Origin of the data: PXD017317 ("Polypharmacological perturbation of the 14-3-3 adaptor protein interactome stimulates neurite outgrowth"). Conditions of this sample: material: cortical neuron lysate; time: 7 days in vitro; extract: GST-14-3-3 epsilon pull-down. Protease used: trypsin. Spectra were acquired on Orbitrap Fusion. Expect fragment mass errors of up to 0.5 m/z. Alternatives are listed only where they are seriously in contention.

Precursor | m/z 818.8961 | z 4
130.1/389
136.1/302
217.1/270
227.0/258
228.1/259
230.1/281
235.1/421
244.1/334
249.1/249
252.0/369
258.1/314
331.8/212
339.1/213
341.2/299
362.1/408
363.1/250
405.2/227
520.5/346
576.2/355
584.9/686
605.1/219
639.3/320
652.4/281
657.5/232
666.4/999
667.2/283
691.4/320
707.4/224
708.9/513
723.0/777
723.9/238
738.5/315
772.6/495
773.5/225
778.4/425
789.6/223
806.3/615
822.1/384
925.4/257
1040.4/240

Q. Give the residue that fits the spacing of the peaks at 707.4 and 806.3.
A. Observed 98.9, residue mass 99.1, matched to valine (V).

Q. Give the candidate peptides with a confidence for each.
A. HNGIDGLVPHQYIVVQDMDDTFSDTLSQK
How sure: confident, 99%
Close rivals: none close

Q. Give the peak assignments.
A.
666.4  b12^2
723.0  b13^2
584.9  b11^2
806.3  b8
772.6  b14^2
778.4  y7
235.1  b2-NH3
362.1  y3
822.1  b15^2
252.0  b2
576.2  y5
691.4  y6
258.1  y2-NH3
136.1  imm(Y)
925.4  y8
1040.4  b10
405.2  b4-NH3
707.4  b7